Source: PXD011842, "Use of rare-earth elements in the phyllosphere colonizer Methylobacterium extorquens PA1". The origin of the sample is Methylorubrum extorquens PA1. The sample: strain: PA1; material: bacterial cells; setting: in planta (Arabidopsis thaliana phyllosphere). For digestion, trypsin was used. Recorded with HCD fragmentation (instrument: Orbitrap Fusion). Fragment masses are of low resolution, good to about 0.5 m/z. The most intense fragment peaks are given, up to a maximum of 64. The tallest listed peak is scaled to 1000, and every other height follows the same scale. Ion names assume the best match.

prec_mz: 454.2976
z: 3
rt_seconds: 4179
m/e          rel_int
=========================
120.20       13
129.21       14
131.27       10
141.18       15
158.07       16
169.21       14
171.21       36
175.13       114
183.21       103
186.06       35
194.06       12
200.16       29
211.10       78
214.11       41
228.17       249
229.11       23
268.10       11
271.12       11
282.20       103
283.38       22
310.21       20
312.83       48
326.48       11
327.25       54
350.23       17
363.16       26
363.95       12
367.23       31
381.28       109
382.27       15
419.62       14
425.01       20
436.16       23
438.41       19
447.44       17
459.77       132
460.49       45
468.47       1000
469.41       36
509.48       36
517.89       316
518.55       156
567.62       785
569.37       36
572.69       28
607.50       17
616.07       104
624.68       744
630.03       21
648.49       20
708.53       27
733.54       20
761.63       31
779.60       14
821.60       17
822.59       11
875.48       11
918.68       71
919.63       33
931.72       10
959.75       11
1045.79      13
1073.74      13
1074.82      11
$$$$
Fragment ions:
| m/z | ion |
|---|---|
| 175.13 | y1+ |
| 200.16 | a2+ |
| 211.10 | b2-NH3+ |
| 228.17 | b2+ |
| 312.83 | y8+++ |
| 327.25 | b3+ |
| 363.16 | y6++ |
| 459.77 | y8-NH3++ or y8-H2O++ |
| 468.47 | y8++ |
| 517.89 | y9++ |
| 567.62 | y10++ |
| 569.37 | y5+ |
| 616.07 | y11-NH3++ |
| 624.68 | y11++ |
| 708.53 | y6-NH3+ |
| 918.68 | y8-NH3+ |
| 919.63 | y8-NH3+ M+1 |
Possible peptides:
1. LNVVPLRLPALR - 99%
Modified residues: none
Calculated mass: 1359.8714 Da
Precursor error: -0.3 ppm
Bonds covered: 7 of 11
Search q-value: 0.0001
Order not fixed by the main ion series: P5-L6, L8-L11